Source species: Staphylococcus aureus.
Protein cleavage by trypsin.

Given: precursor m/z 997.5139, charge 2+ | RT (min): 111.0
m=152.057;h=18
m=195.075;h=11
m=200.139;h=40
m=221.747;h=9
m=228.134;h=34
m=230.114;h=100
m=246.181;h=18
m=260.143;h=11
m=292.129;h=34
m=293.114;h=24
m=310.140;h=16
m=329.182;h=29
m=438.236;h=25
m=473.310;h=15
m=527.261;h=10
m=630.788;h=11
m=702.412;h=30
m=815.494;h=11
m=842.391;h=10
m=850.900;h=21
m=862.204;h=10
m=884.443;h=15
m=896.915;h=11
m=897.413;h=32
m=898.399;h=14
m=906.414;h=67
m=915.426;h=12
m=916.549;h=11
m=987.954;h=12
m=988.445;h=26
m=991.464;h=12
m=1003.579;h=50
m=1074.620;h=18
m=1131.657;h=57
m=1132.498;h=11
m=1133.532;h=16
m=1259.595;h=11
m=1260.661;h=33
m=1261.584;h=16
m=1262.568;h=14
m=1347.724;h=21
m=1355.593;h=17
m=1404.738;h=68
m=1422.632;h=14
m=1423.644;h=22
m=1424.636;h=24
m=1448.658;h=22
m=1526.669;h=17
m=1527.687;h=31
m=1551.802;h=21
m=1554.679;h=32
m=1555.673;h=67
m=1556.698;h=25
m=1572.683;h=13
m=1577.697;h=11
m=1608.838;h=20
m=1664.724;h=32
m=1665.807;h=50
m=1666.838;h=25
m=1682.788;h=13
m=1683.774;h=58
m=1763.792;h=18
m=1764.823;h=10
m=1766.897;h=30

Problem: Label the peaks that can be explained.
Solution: a2 200.139, b2 228.134, y2 246.181, internal FGS 292.129, b3 329.182, y4 473.310, y6 702.412, y7 815.494, y8 916.549, b11 991.464, y9 1003.579, y10 1074.620, y13 1347.724, y14 1404.738, y15 1551.802, y16 1608.838, y18 1766.897

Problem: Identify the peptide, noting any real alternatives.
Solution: NLTGGFGSEGASTLTQQVVK
Probability: 99%
Other contenders: n/a

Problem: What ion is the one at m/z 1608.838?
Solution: The ion at m/z 1608.838 is y16, corresponding to the last 16 residues (GFGSEGASTLTQQVVK), charge 1+.

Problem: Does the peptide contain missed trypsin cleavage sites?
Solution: There are none.